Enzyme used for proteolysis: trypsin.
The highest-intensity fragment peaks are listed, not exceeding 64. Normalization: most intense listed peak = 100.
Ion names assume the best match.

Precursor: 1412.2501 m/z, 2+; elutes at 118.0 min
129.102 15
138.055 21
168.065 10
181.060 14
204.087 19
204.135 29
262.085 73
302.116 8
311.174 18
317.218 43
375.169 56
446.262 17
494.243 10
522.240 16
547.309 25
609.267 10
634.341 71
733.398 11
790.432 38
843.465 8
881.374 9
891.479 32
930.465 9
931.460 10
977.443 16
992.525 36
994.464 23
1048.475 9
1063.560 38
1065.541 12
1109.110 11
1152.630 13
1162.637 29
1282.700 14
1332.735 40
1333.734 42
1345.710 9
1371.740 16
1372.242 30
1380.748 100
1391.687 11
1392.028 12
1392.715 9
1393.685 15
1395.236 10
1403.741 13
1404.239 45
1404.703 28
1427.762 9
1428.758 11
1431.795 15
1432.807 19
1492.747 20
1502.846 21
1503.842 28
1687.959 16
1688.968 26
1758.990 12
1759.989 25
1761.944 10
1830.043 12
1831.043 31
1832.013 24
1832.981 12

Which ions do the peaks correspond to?
y2 +GK 204.135
y3 +I 317.218
y4 +E 446.262
y5 +T 547.309
y6 +S 634.341
y7 +V 733.398
y8 +G 790.432
y9 +T 891.479
y10 +T 992.525
y11 +A 1063.560
y12 +V 1162.637
y14 +GI 1332.735
y15 +V 1431.795
y16 +A 1502.846
y18 +GK 1687.959
y19 +A 1758.990
y20 +A 1830.043
b2 +NM(ox) 262.085
b3 +L 375.169
b4 +F 522.240
b5 +S 609.267
b8 +GTN 881.374
b9 +I 994.464
y1-H2O 129.102
b3-CH4SO 311.174
b9-CH4SO 930.465
b9-NH3 977.443
b10-NH3 1048.475
b15-CH4SO 1427.762
a4 494.243
parent-NH3^2 1403.741
b9-CH4SO isotope 931.460
y14 isotope 1333.734
b15-CH4SO isotope 1428.758
y15 isotope 1432.807
y16 isotope 1503.842
y18 isotope 1688.968
y19 isotope 1759.989

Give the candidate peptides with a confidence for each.
- NM(ox)LFSGTNIAAGKAVGIVATTGVSTEIGK, secure